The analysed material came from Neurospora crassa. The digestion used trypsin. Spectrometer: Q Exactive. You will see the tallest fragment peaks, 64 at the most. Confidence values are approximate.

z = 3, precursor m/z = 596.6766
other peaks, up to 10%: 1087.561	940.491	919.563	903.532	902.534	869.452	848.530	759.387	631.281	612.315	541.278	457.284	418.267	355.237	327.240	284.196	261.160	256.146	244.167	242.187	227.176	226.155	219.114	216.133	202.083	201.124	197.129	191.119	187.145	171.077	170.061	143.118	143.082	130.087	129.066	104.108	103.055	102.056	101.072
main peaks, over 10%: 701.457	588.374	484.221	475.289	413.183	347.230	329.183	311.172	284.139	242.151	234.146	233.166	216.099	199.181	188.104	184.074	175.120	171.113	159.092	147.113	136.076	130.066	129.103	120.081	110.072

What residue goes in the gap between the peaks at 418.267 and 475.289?
Measured gap 57.022 versus residue mass 57.021: a match to glycine (G).

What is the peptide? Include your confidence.
  NTLKPWEAFLLGALSK - 99%

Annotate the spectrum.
[(147.113, "y1"), (234.146, "y2"), (347.230, "y3"), (418.267, "y4"), (475.289, "y5"), (588.374, "y6"), (701.457, "y7"), (848.530, "y8"), (919.563, "y9"), (216.099, "b2"), (329.183, "b3"), (869.452, "b7"), (940.491, "b8"), (1087.561, "b9"), (129.103, "y1-H2O"), (130.087, "y1-NH3"), (216.133, "y2-H2O"), (201.124, "y4-NH3(2+)"), (902.534, "y9-NH3"), (311.172, "b3-H2O"), (188.104, "a2"), (101.072, "internal GA-CO"), (129.066, "internal GA"), (143.118, "internal LG-CO"), (171.113, "internal LG"), (191.119, "internal AF-CO"), (199.181, "internal LL-CO"), (219.114, "internal AF"), (226.155, "internal KP"), (227.176, "internal LL"), (233.166, "internal FL-CO"), (242.151, "internal LGA"), (242.187, "internal LK"), (256.146, "internal PW-CO"), (261.160, "internal FL"), (284.139, "internal PW"), (284.196, "internal LLG"), (355.237, "internal LLGA"), (413.183, "internal PWE"), (484.221, "internal PWEA"), (541.278, "internal KPWE"), (102.056, "imm(E)"), (120.081, "imm(F)"), (159.092, "imm(W)")]

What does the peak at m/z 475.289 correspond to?
The ion at m/z 475.289 is y5, corresponding to the last 5 residues (GALSK), charge 1+.

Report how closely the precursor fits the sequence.
The calculated value is m/z 596.6733, and the resulting error is +5.5 ppm.

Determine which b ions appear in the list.
b2, b3, b7, b8 and b9.